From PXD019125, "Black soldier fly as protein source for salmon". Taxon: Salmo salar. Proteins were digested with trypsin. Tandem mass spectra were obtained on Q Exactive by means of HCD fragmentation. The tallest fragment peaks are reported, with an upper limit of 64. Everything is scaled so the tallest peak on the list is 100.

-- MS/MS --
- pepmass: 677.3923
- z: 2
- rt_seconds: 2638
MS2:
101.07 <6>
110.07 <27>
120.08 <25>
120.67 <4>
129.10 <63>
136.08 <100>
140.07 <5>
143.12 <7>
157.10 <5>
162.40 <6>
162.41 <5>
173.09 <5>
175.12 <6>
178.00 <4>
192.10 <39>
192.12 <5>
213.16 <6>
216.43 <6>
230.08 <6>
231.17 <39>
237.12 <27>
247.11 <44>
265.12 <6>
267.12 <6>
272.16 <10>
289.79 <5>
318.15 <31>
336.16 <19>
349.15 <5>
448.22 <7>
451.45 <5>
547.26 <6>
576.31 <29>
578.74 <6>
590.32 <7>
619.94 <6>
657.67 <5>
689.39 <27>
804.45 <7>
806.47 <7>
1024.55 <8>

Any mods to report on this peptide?
None.

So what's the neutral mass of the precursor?
Take the m/z, subtract 1.00728, multiply what remains by 2, and you get 1352.770 Da.

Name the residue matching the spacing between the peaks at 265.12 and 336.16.
The gap comes to 71.04. The residue that fits is alanine (A), residue mass 71.04.

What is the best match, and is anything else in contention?
YTAVLKQYGVLV, 99%

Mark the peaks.
101.07 [immonium Q], 129.10 [int GV-CO], 136.08 [immonium Y], 157.10 [int GV], 173.09 [int TA], 213.16 [y2-H2O], 231.17 [y2], 237.12 [a2], 247.11 [b2-H2O], 265.12 [b2], 272.16 [int TAV], 318.15 [b3-H2O], 336.16 [b3], 448.22 [int QYGV], 1024.55 [b9]

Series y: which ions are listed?
y2.

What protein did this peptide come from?
Large ribosomal subunit protein uL13 (RL13A, C0H7C9), residues 237 to 248; it is shared, with other genes numbering 1.

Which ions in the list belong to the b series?
b2, b3 and b9.

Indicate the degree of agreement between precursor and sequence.
The expected m/z is 677.3925, making the error -0.3 ppm.